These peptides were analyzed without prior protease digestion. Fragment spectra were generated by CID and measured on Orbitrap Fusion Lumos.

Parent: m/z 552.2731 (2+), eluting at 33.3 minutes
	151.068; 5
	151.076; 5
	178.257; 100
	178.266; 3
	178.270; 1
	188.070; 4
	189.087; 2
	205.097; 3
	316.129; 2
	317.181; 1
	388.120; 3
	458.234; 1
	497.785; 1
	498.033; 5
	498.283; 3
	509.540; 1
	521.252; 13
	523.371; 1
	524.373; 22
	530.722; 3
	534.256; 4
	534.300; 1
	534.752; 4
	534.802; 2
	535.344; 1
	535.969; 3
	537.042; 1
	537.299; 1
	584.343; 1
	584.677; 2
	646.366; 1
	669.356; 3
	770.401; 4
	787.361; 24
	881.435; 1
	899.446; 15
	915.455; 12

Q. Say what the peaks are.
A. 205.097: y1 | 787.361: y7 | 915.455: y8 | 458.234: y8^2+ | 189.087: b2 | 317.181: b3 | 669.356: b7 | 770.401: b8 | 899.446: b9 | 316.129: y2-H2O | 881.435: b9-H2O

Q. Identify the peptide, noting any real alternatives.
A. TSKPPGTTEW
Assignment confidence: 0.99

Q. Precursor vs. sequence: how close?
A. That is an error of +2.0 ppm, since the calculated m/z is 552.2720.

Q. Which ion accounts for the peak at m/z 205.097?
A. m/z: 205.097 | Ion: y1 | Description: the last residue (W), charge 1+

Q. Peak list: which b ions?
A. b2, b3, b7, b8 and b9.